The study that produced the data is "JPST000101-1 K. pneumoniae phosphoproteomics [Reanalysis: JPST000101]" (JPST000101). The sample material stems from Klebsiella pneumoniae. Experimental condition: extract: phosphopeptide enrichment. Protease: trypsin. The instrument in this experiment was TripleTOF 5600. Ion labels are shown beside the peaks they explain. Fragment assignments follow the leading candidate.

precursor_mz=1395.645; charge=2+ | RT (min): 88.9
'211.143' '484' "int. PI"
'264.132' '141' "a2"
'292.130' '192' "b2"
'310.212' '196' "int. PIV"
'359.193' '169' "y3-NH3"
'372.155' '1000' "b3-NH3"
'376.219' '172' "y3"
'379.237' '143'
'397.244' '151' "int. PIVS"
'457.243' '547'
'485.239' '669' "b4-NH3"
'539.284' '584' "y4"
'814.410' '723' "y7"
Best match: QYPIVSIEDGLDESDWEGFAYQTK (60%)
Measured neutral mass: 2789.275 Da